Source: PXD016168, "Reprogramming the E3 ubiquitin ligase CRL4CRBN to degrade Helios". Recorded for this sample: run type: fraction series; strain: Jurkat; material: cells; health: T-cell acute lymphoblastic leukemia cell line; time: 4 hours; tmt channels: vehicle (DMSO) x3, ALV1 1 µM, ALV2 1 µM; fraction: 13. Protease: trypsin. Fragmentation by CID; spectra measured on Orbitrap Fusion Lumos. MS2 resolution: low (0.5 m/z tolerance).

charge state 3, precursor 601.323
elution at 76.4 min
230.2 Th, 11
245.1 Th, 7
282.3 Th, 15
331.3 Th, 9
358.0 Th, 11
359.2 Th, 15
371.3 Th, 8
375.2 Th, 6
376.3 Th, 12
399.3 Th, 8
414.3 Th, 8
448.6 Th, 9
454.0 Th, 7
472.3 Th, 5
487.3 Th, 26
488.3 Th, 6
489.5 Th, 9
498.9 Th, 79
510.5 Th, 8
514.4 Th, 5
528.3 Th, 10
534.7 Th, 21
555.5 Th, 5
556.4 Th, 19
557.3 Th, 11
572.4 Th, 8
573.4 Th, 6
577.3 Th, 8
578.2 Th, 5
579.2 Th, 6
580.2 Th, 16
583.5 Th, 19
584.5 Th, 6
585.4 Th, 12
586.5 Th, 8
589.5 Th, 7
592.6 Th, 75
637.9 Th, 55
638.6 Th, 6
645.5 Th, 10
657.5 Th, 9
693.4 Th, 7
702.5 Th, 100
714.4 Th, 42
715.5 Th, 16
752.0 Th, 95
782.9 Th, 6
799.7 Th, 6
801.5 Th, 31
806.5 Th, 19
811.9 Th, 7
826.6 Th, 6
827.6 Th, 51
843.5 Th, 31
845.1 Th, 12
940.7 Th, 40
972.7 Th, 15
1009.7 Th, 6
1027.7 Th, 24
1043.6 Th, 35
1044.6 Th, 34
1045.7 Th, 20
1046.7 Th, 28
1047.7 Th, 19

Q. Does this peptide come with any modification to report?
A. Yes, modified as follows: a TMT 6/10/11-plex tag on K14.

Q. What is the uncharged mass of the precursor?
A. In daltons, 1800.947, from (m/z − 1.00728) × 3.

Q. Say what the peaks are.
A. 376.3 [y1], 489.5 [y2], 245.1 [y2++], 498.9 [y7++], 556.4 [y8++], 637.9 [y9++], 702.5 [y10++], 752.0 [y11++], 801.5 [y12++], 534.7 [y12+++], 845.1 [y13++], 399.3 [b4], 528.3 [b5], 806.5 [b7], 657.5 [b12++], 359.2 [y1-NH3], 693.4 [y10-H2O++], 282.3 [b3-H2O]

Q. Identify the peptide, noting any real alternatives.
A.
#1 LSVVEYDPGTHDLK(tmt), probability 99%

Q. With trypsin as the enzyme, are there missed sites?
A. No missed cleavages.

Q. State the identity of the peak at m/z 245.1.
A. The ion at m/z 245.1 is y2++, corresponding to the last 2 residues (LK), charge 2+.